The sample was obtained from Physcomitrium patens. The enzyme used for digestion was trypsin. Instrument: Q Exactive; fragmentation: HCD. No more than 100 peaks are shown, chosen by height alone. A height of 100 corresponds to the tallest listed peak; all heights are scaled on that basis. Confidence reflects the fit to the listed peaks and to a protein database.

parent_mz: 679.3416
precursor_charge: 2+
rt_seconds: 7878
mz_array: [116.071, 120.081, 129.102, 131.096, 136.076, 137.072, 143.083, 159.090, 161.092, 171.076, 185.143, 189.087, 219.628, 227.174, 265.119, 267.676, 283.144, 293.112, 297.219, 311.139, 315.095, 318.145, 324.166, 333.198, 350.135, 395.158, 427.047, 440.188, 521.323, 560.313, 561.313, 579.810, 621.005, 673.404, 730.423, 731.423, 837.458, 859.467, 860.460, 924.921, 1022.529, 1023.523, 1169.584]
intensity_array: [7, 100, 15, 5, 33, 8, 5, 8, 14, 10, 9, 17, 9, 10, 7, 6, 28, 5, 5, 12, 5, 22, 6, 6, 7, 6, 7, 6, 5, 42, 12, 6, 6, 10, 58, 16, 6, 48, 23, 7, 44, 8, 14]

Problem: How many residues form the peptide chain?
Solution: 12 residues in total.

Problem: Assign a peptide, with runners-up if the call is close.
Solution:
1. TSFYEGIGLNTR: 0.99

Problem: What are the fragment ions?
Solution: 120.081 (Imm-F), 136.076 (Imm-Y), 161.092 (a2), 171.076 (b2-H2O), 189.087 (b2), 265.119 (int(YE-CO)), 283.144 (int(FY-CO)), 293.112 (int(YE)), 311.139 (int(FY)), 318.145 (b3-H2O), 350.135 (int(YEG)), 560.313 (y5), 561.313 (y5 isotope), 673.404 (y6), 730.423 (y7), 731.423 (y7 isotope), 859.467 (y8), 1022.529 (y9), 1169.584 (y10)

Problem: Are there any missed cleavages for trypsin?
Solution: No.

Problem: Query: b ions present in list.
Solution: b2.